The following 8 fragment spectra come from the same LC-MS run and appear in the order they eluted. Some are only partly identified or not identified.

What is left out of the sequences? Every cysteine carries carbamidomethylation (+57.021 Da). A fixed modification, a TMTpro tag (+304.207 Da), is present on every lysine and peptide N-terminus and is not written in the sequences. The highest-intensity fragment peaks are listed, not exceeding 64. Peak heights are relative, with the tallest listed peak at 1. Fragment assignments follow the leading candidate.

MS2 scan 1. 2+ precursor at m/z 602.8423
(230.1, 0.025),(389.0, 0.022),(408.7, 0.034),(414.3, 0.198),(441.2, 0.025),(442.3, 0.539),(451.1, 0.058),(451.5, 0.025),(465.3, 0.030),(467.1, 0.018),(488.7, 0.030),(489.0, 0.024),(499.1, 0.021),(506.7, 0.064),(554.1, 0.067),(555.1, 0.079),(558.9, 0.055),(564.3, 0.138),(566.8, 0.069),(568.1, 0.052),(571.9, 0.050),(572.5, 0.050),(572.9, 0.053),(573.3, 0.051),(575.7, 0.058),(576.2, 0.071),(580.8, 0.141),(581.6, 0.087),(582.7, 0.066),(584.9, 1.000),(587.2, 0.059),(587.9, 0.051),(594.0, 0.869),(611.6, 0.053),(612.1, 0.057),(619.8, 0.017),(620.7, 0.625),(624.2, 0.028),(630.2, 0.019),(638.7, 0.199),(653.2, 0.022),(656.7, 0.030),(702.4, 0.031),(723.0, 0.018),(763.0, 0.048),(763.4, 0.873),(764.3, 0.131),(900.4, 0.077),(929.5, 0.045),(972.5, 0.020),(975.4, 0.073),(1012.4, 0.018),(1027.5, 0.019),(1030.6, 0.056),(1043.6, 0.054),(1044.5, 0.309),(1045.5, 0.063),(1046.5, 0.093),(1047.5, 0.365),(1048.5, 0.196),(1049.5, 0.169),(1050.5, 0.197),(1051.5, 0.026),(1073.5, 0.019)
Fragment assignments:
  763.4 y7
  442.3 b1
  702.4 b3
  929.5 b6
  1030.6 b7
  414.3 a1
  594.0 p-H2O²⁺
  764.3 y7 M+1
Peptide candidates: {"HPYGGITR": "95%"}

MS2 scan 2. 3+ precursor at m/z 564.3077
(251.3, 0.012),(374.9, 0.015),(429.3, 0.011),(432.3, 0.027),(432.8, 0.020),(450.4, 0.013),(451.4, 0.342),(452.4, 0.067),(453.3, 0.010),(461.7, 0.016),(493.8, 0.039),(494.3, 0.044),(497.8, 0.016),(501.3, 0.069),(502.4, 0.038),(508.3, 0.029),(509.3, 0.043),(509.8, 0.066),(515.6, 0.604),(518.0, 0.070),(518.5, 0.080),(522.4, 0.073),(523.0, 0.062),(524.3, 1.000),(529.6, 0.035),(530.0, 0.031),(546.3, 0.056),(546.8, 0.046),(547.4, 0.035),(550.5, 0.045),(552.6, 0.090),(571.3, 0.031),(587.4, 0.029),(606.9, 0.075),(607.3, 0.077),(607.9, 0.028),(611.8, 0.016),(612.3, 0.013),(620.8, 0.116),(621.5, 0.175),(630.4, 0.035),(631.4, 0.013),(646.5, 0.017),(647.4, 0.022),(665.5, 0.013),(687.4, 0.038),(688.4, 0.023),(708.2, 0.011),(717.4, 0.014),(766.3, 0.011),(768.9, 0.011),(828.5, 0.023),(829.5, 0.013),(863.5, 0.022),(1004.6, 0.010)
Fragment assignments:
  501.3 y5
  687.4 y6
  1004.6 b7
Peptide candidates: {"EVLAGTEWPGATR": "55%"}

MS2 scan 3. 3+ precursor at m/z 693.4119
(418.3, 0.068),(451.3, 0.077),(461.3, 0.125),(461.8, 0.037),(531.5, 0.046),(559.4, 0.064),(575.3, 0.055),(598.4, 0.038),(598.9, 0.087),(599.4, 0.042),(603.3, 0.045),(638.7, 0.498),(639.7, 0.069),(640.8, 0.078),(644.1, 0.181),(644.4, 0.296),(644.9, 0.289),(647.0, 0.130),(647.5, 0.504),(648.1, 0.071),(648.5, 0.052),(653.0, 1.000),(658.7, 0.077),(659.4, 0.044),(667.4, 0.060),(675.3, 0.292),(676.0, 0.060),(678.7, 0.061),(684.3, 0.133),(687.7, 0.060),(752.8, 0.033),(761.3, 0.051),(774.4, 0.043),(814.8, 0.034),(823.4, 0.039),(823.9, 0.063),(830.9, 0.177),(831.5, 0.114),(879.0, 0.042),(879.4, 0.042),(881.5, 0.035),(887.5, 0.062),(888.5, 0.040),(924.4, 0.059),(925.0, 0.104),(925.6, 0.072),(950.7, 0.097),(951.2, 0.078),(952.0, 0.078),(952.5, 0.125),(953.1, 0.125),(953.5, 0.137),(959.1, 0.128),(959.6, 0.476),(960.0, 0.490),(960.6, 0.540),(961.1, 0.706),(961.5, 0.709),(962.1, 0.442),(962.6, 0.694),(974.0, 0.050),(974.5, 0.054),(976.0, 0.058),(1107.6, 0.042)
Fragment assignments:
  451.3 y1
  774.4 y10²⁺
  830.9 y11²⁺
  418.3 b1
  531.5 b2
  1107.6 b7
  953.5 y5-H2O
Peptide candidates: {"ILTNTFINSYRK": "90%"}

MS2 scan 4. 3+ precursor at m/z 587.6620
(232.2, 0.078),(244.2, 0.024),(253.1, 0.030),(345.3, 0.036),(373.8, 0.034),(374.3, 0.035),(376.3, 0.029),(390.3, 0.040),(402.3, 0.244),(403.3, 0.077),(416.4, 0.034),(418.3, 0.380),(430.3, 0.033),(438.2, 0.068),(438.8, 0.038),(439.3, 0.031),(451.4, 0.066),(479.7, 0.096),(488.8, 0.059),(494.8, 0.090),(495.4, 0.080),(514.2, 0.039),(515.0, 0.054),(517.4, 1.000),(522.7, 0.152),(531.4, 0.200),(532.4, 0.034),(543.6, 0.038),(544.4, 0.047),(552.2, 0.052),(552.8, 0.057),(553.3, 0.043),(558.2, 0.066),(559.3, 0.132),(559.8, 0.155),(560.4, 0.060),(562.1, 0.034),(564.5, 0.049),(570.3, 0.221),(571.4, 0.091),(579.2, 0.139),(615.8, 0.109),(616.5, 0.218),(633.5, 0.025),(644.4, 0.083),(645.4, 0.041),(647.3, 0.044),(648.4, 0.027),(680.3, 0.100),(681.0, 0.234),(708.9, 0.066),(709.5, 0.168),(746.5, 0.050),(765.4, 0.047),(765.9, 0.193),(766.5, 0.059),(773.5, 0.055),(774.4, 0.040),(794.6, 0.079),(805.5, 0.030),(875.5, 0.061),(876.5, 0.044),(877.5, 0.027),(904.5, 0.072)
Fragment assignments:
  232.2 y2
  345.3 y3
  402.3 y4
  531.4 y5
  644.4 y6
  773.5 y7
  376.3 b1
  647.3 b4
  746.5 b5
  875.5 b6
  494.8 b7²⁺
  559.3 b8²⁺
  615.8 b9²⁺
  680.3 b10²⁺
  765.9 b12²⁺
  403.3 y4 M+1
  532.4 y5 M+1
  645.4 y6 M+1
  876.5 b6 M+1
Peptide candidates: {"AGDVVELEIEGLGR": "90%"}

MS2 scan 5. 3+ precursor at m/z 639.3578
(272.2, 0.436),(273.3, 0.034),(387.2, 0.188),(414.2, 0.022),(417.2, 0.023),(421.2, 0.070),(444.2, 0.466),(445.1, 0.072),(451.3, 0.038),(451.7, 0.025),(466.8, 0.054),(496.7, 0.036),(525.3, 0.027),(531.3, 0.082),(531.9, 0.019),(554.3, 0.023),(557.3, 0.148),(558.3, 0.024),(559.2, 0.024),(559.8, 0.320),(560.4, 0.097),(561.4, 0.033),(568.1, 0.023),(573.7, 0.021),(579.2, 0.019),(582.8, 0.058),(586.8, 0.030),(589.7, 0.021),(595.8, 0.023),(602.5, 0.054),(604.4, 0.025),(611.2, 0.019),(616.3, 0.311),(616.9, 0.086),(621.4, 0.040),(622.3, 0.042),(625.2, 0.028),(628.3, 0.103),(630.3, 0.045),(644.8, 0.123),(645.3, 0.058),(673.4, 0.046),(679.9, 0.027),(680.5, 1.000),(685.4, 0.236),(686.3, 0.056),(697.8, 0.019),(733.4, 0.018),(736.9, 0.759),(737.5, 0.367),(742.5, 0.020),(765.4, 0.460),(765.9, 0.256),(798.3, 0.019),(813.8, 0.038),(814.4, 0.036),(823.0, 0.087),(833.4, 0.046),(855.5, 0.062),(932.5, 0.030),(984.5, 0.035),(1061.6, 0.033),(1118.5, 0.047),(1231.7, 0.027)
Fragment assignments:
  272.2 y2
  387.2 y3
  444.2 y4
  557.3 y5
  628.3 y6
  685.4 y7
  855.5 y9
  984.5 y10
  622.3 y12²⁺
  602.5 b3
  673.4 b4
  833.4 b5
  932.5 b6
  1061.6 b7
  531.3 b7²⁺
  1118.5 b8
  559.8 b8²⁺
  1231.7 b9
  616.3 b9²⁺
  644.8 b10²⁺
  680.5 b11²⁺
  736.9 b12²⁺
  765.4 b13²⁺
  823.0 b14²⁺
  445.1 y4 M+1
  558.3 y5 M+1
  686.3 y7 M+1
Peptide candidates: {"IALACVEGLGALGDPR": "99%"}

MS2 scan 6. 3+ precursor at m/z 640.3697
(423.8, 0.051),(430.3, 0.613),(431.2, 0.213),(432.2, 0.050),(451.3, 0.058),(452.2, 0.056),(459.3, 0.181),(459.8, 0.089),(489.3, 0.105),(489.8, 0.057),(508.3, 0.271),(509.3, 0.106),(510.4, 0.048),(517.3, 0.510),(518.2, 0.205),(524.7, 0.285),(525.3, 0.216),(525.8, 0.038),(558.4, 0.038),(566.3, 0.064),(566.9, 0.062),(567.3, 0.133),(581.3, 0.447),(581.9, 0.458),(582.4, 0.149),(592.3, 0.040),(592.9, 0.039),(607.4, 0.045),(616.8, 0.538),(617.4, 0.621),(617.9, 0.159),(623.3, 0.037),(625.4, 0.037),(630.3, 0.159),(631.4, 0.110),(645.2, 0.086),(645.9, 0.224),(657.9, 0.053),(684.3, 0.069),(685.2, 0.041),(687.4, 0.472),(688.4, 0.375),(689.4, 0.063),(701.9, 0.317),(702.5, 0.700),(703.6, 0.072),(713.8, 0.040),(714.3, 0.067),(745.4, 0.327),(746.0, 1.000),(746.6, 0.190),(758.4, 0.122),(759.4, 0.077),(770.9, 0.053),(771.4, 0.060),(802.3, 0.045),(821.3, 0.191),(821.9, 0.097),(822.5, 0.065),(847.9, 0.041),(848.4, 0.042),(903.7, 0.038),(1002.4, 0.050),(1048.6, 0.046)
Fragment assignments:
  430.3 y4
  517.3 y5
  630.3 y6
  687.4 y7
  758.4 y8
  489.3 b2
  1048.6 b7
  581.3 b8²⁺
  617.4 b9²⁺
  645.9 b10²⁺
  701.9 b11²⁺
  745.4 b12²⁺
  558.4 a3
  431.2 y4 M+1
  518.2 y5 M+1
  759.4 y8 M+1
Peptide candidates: {"LAPLYDALAGISPSAR": "90%"}

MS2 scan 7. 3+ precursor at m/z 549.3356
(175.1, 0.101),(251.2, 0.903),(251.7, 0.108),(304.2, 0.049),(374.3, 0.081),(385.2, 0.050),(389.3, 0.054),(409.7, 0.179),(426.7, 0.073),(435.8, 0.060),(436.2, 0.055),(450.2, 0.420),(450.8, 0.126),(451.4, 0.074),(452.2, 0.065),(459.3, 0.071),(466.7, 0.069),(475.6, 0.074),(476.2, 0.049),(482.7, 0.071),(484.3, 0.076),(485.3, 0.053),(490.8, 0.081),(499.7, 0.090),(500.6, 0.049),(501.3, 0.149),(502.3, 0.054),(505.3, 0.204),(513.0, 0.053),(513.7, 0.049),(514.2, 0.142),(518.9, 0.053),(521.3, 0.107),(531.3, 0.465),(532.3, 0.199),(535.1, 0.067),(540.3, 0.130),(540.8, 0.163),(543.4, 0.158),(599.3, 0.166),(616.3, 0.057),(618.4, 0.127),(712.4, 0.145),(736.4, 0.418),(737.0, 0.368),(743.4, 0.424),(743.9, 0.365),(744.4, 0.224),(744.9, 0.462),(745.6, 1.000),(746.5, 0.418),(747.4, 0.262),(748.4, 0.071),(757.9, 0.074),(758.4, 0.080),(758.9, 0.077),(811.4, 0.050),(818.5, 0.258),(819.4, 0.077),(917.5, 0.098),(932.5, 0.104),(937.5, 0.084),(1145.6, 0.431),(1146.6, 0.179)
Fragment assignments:
  175.1 y1
  501.3 y4
  251.2 y4²⁺
  616.3 y5
  450.2 y8²⁺
  505.3 b2
  618.4 b3
  374.3 b4²⁺
  818.5 b5
  409.7 b5²⁺
  917.5 b6
  459.3 b6²⁺
  1145.6 b8
  736.4 b11²⁺
  484.3 y4-NH3
  599.3 y5-NH3
  712.4 y6-NH3
  811.4 y7-NH3
  543.4 p-H2O³⁺
  502.3 y4 M+1
  819.4 b5 M+1
  1146.6 b8 M+1
Peptide candidates: {"SLLEAVLDGLRR": "99%"}

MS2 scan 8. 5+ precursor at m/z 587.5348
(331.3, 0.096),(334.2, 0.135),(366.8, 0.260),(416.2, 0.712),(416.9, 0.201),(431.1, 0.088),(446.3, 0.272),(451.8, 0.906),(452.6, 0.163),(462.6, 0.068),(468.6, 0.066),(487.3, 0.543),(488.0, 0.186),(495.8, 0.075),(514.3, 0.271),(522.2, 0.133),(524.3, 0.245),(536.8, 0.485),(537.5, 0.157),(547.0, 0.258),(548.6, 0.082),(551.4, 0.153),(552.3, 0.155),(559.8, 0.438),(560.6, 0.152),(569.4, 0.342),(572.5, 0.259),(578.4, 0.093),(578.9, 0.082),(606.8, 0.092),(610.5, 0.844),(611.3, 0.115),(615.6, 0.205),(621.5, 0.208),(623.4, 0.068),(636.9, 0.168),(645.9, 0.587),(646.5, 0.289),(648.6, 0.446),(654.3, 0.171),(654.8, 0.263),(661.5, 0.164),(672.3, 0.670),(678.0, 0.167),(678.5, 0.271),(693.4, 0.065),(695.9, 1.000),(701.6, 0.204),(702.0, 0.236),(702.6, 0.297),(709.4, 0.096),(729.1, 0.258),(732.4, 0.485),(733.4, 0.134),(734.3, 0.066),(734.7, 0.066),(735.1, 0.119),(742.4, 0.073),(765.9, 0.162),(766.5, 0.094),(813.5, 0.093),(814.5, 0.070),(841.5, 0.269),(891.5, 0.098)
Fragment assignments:
  891.5 y5
  610.5 y8²⁺
  645.9 y9²⁺
  661.5 b4
  732.4 b5
  709.4 b12²⁺
  765.9 b13²⁺
  334.2 a1
  813.5 b6-H2O or b14-H2O²⁺
  733.4 b5 M+1
Peptide candidates: {"GIDAAVAAVSEELLATARPIDDK": "99%"}

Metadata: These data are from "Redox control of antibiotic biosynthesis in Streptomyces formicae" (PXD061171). The sample was sourced from Streptomyces formicae. Recorded for this sample: material: whole-cell biomass; medium: SFM agar; time: 5 days growth. Protein digestion was performed with trypsin. Fragment spectra were generated by CID and measured on Orbitrap Eclipse. MS2 resolution: low (0.5 m/z tolerance).